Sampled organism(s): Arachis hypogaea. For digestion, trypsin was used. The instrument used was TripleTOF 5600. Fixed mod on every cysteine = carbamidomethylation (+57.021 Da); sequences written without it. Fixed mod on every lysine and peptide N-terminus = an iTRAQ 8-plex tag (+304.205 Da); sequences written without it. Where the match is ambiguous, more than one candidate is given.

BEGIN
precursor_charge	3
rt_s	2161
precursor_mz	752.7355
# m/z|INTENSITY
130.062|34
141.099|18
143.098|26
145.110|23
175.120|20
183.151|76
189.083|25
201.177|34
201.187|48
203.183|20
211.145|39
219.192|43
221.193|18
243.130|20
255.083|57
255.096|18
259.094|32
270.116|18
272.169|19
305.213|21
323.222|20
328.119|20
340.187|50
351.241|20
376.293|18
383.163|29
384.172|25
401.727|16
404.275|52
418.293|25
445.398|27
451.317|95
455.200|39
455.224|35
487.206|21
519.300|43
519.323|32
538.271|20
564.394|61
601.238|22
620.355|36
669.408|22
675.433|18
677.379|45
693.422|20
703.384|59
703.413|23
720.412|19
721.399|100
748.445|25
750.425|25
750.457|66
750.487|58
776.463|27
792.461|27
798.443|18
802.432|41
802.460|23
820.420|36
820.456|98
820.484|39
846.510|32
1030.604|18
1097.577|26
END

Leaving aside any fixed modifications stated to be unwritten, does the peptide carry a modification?
No modification to report.

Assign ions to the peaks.
451.317 = y1 +K; 564.394 = y2 +L; 750.457 = y4 +GE; 1097.577 = y7 +DTM; 404.275 = b1 +V; 519.300 = b2 +D; 620.355 = b3 +T; 721.399 = b4 +T; 820.484 = b5 +V; 1030.604 = b7 +PI; 675.433 = y3-H2O; 703.384 = b4-H2O; 802.460 = b5-H2O; 376.293 = a1; 340.187 = int PIE; 305.213 = intact tag

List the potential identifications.
VDTTVPIEDTMGELK
How sure: 99%